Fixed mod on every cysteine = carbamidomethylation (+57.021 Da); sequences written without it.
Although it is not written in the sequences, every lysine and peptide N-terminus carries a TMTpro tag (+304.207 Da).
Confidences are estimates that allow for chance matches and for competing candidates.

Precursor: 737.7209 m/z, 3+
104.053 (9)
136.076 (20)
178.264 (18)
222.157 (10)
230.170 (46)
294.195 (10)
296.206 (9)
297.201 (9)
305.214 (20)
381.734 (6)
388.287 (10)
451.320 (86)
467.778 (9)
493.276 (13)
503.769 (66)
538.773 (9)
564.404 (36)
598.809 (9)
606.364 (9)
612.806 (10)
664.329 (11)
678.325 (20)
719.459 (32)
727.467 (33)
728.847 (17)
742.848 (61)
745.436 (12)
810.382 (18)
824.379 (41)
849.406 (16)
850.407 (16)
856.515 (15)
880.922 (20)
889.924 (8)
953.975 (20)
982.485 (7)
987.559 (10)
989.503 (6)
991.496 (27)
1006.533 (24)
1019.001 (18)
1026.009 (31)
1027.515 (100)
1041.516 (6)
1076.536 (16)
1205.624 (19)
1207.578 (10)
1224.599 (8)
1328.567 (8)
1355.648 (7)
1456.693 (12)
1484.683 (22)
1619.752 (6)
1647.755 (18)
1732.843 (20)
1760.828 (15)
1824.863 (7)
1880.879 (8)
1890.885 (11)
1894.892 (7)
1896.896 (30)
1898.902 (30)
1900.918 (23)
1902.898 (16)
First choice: GMLREDSMMEYLK 99%
Modifications: only the fixed ones | Precursor error: +0.6 ppm | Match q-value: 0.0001 | Protein: Radixin (Rdx, P26043) | Position in protein: 181-193 | Measured neutral mass: 2210.141 Da
Fragment annotation:
104.053 (9) (imm M)
136.076 (20) (imm Y)
178.264 (18) (?)
222.157 (10) (?)
230.170 (46) (?)
294.195 (10) (?)
296.206 (9) (?)
297.201 (9) (?)
305.214 (20) (whole tag)
381.734 (6) (b4^2)
388.287 (10) (?)
451.320 (86) (y1)
467.778 (9) (?)
493.276 (13) (b2)
503.769 (66) (b6^2)
538.773 (9) (b7-NH3^2)
564.404 (36) (y2)
598.809 (9) (?)
606.364 (9) (b3)
612.806 (10) (b8^2)
664.329 (11) (?)
678.325 (20) (b9^2)
719.459 (32) (?)
727.467 (33) (y3)
728.847 (17) (?)
742.848 (61) (b10^2)
745.436 (12) (b4-NH3)
810.382 (18) (?)
824.379 (41) (b11^2)
849.406 (16) (?)
850.407 (16) (?)
856.515 (15) (y4)
880.922 (20) (b12^2)
889.924 (8) (?)
953.975 (20) (?)
982.485 (7) (?)
987.559 (10) (y5)
989.503 (6) (b6-NH3)
991.496 (27) (?)
1006.533 (24) (b6)
1019.001 (18) (?)
1026.009 (31) (?)
1027.515 (100) (?)
1041.516 (6) (?)
1076.536 (16) (b7-NH3)
1205.624 (19) (y7)
1207.578 (10) (b8-NH3)
1224.599 (8) (b8)
1328.567 (8) (?)
1355.648 (7) (b9)
1456.693 (12) (a10)
1484.683 (22) (b10)
1619.752 (6) (a11)
1647.755 (18) (b11)
1732.843 (20) (a12)
1760.828 (15) (b12)
1824.863 (7) (?)
1880.879 (8) (?)
1890.885 (11) (?)
1894.892 (7) (?)
1896.896 (30) (?)
1898.902 (30) (?)
1900.918 (23) (?)
1902.898 (16) (?)

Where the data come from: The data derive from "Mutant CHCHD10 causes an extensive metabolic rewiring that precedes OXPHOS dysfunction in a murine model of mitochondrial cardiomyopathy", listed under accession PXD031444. Sample from Mus musculus. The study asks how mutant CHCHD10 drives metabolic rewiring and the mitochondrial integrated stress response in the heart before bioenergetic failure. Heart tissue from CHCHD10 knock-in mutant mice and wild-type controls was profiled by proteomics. Experimental condition: material: heart. Proteins were cut into peptides with trypsin. Fragmentation by HCD; spectra measured on Orbitrap Fusion Lumos.